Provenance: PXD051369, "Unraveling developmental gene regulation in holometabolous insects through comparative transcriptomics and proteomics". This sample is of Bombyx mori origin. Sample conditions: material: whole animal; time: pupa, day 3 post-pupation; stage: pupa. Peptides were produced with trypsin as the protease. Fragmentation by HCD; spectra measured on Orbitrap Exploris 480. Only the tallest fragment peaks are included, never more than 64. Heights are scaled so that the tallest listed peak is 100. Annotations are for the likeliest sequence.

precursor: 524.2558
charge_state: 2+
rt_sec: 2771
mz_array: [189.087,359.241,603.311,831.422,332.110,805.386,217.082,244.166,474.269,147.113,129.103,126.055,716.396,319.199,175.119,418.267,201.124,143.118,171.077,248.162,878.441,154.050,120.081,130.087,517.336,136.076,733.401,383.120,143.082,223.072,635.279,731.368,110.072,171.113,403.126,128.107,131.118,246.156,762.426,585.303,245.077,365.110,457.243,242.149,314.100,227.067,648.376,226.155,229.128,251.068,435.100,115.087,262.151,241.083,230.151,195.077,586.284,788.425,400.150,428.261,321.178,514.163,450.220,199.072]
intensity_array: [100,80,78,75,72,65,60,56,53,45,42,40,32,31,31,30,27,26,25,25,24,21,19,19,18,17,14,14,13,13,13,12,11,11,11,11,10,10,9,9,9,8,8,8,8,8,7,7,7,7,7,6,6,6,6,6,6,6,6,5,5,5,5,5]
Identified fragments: y1 +R 175.119, y2 +A 246.156, y3 +L 359.241, y4 +N(deam) 474.269, y5 +E 603.311, y6 +I 716.396, y7 +D 831.422, b2 +SE 217.082, b3 +D 332.110, y2-NH3 229.128, y4-NH3 457.243, y5-H2O 585.303, y5-NH3 586.284, b2-H2O 199.072, b3-H2O 314.100, a2 189.087, internal-ED-H2O 227.067, internal-ED 245.077
Shortlist:
1. SEDIEN(deam)LAR, 90%
Molecular formula: C42H70N12O19 | Theoretical neutral mass: 1046.4880 Da | Precursor error: +8.6 ppm | Share of listed intensity explained: 46% | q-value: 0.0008 | Order taken from the database: S1-E2